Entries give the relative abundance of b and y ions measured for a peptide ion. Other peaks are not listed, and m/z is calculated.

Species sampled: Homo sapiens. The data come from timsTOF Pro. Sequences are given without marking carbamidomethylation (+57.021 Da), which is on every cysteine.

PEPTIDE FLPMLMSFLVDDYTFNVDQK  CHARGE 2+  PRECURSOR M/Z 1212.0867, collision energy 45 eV
358.213	38 b3
489.253	100 b4
489.267	60 y4
603.310	75 y5
733.378	57 b6
750.378	42 y6
820.410	23 b7
967.478	66 b8
1014.489	69 y8
1179.630	48 b10
1244.543	46 y10
1343.611	39 y11

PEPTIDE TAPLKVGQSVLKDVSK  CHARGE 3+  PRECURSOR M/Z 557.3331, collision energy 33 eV
448.240	83 y4
580.338	78 y11++
644.385	77 y12++
689.419	82 y6
700.927	100 y13++
749.454	80 y14++
788.488	54 y7
875.520	53 y8
882.504	60 b9
1003.578	96 y9
1060.600	60 y10
1159.668	34 y11

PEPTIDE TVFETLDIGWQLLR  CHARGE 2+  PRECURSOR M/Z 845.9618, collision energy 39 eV
201.123	39 b2
348.192	51 b3
401.287	52 y3
477.234	58 b4
529.346	33 y4
578.282	27 b5
691.366	28 b6
715.425	75 y5
772.446	100 y6
806.393	40 b7
885.531	72 y7
919.477	12 b8
976.499	50 b9
1000.557	49 y8
1113.641	19 y9
1162.578	42 b10
1214.689	27 y10
1290.636	5 b11
1343.732	50 y11
1490.800	43 y12

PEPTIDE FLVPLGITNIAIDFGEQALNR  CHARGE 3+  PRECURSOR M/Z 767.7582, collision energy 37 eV
467.741	58 y8++
473.283	35 y4
601.342	70 y5
730.384	41 y6
740.471	54 b7
787.406	100 y7
934.474	32 y8
955.561	22 b9
971.523	26 y18++
1049.501	33 y9
1068.645	30 b10
1162.585	45 y10
1233.622	38 y11

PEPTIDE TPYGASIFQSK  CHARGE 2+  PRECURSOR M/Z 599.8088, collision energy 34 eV
234.145	67 y2
362.171	42 b3
362.203	100 y3
419.193	42 b4
509.272	49 y4
622.356	71 y5
709.388	6 y6
837.446	64 y8
965.473	39 b9
1000.510	56 y9

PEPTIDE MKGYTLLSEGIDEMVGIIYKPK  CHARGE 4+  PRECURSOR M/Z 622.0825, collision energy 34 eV
372.261	70 y3
480.228	61 b4
524.815	36 y9++
535.324	49 y4
581.275	56 b5
648.408	35 y5
694.359	46 b6
703.392	56 y12++
731.902	79 y13++
761.492	100 y6
807.443	56 b7
818.513	60 y7
834.405	56 b15++
894.475	45 b8
917.582	95 y8
1048.622	67 y9
1080.539	16 b10
1193.623	7 b11
1292.692	55 y11

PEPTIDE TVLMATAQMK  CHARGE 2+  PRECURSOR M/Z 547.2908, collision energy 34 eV
278.153	86 y2
314.207	86 b3
406.212	65 y3
445.248	44 b4
477.249	45 y4
578.297	98 y5
649.334	100 y6
780.374	45 y7
893.458	66 y8
992.527	65 y9

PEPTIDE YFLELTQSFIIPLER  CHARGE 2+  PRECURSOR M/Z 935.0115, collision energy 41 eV
417.246	61 y3
424.223	66 b3
514.298	83 y4
627.382	57 y5
666.350	100 b5
767.397	21 b6
887.535	92 y7
974.567	20 y8
1203.673	72 y10
1445.800	71 y12

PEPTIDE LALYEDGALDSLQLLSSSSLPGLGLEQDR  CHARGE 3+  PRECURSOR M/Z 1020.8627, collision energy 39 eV
418.204	54 y3
461.276	54 b4
492.759	57 y9++
660.331	50 y5
705.345	33 b6
717.353	36 y6
830.437	23 y7
833.404	7 b8
887.458	100 y8
984.511	91 y9
1061.515	22 b10
1184.627	29 y11
1261.631	42 b12
1445.723	12 y14

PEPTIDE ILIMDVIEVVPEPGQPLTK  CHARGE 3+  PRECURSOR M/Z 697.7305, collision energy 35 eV
458.297	80 y4
483.766	96 y9++
586.327	32 b5
643.377	75 y6
685.395	63 b6
740.430	100 y7
798.479	71 b7
869.473	83 y8
927.522	44 b8
966.525	95 y9

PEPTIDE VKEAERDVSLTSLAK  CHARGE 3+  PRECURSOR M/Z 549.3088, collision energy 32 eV
418.266	54 y4
519.314	44 y5
609.838	60 y11++
632.398	71 y6
645.357	71 y12++
709.878	100 y13++
719.430	32 y7
773.925	23 y14++
818.498	40 y8
933.525	31 y9

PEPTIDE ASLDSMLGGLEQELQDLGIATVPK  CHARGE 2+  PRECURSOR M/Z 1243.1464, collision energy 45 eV
343.234	20 y3
444.282	100 y4
685.424	67 y7
718.344	34 b7
945.471	51 b10

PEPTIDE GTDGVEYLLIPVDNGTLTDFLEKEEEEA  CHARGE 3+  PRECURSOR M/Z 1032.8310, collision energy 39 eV
559.236	77 b6
726.841	87 y12++
734.320	91 y6
863.363	45 y7
948.467	33 b9
1018.471	100 y18++
1061.551	30 b10
1075.013	12 y19++
1123.515	9 y9
1339.590	68 y11
1439.698	62 b26++
1452.674	9 y12